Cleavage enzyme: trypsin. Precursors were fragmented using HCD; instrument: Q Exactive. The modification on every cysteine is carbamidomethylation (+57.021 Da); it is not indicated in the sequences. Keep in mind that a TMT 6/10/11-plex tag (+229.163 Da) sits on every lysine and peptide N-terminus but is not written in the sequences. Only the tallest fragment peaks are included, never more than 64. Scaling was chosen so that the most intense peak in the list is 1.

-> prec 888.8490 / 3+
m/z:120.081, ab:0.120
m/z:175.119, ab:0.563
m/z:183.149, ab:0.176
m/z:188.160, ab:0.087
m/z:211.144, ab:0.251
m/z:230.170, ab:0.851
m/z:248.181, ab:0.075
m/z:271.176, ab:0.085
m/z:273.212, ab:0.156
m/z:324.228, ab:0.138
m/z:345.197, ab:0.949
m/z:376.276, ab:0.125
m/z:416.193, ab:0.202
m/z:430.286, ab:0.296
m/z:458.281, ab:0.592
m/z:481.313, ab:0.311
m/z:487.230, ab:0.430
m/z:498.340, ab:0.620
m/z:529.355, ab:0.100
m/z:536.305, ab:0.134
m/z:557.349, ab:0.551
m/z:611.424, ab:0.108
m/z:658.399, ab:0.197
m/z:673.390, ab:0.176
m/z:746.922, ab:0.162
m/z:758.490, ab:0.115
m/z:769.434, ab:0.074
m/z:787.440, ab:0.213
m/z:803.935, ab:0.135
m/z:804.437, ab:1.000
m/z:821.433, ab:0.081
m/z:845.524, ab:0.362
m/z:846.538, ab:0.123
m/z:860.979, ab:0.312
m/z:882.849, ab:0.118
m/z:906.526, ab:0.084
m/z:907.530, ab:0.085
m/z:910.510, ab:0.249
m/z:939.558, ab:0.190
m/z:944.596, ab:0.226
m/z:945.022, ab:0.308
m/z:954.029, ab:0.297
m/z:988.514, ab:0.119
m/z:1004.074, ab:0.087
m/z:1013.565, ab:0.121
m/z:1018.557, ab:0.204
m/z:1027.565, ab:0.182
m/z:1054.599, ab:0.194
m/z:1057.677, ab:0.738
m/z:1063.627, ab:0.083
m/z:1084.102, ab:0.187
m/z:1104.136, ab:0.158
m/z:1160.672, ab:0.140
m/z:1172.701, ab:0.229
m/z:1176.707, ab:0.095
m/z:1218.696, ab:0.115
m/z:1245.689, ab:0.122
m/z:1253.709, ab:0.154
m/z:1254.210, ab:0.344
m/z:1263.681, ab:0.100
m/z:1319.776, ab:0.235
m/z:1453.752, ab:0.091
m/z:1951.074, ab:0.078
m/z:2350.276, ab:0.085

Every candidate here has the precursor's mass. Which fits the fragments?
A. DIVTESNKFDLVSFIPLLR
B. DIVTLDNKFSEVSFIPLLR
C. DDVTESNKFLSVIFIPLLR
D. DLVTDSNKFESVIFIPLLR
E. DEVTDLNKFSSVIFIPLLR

A; DIVTESNKFDLVSFIPLLR.

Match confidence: 0.99
Peak labels:
ion	m/z
imm F	120.081
y1	175.119
internal IP-CO	183.149
internal IP	211.144
cleaved tag	230.170
y2-NH3	271.176
internal IPL	324.228
b1	345.197
a2	430.286
b2	458.281
y4-NH3	481.313
y4	498.340
a3	529.355
b3	557.349
y5	611.424
b4	658.399
b8 2+	673.390
b9 2+	746.922
y6	758.490
b5-H2O	769.434
b5	787.440
b10 2+	804.437
y7	845.524
b11 2+	860.979
parent-H2O 3+	882.849
b12 2+	910.510
y14 2+	939.558
y8	944.596
b13-H2O 2+	945.022
b13 2+	954.029
b7	988.514
y15 2+	1004.074
b14-H2O 2+	1018.557
b14 2+	1027.565
y16 2+	1054.599
y9	1057.677
b15 2+	1084.102
y17 2+	1104.136
y18 2+	1160.672
y10	1172.701
y11	1319.776